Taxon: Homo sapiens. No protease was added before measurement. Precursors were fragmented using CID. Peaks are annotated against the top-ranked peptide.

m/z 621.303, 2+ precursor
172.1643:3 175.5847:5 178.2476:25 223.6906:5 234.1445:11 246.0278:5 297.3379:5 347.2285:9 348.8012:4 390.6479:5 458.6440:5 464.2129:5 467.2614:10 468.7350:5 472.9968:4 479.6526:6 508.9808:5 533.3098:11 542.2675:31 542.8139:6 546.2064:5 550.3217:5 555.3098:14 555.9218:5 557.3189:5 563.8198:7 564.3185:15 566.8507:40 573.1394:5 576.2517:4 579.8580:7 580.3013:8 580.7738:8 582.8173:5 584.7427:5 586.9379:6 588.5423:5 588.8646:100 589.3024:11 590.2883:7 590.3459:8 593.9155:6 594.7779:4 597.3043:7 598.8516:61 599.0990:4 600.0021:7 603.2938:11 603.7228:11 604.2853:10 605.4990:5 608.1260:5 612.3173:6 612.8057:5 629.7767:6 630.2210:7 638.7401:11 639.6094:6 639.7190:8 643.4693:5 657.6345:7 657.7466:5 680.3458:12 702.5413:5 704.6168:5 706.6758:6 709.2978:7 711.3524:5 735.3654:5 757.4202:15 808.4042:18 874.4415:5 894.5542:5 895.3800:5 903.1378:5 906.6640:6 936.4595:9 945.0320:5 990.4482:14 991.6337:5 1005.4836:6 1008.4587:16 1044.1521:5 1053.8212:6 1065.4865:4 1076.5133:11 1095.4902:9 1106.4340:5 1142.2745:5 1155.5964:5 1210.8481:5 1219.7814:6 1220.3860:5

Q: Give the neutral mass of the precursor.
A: The m/z less the proton mass (1.00728), all multiplied by 2, is 1240.591 Da.

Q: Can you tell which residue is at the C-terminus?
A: Lysine, K.

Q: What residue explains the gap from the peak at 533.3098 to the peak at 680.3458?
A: gap=147.0360; residue=methionine (M) with oxidation; residue mass=147.0354

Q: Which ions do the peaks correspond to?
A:
* 542.2675 = y8²⁺
* 808.4042 = y6
* 1008.4587 = b8
* 990.4482 = b8-H2O
* 680.3458 = y5
* 234.1445 = y2
* 589.3024 = p-CH4SO²⁺
* 533.3098 = y4
* 1095.4902 = b9
* 936.4595 = y7
* 347.2285 = y3
* 709.2978 = b6
* 895.3800 = b7
* 468.7350 = y7²⁺

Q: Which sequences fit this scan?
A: GTFQQM(ox)WISK (99%)

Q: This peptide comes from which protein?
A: Actin-like protein 6A (ACTL6A, O96019), residues 404 to 413 (not unique: other genes encoding it, 1).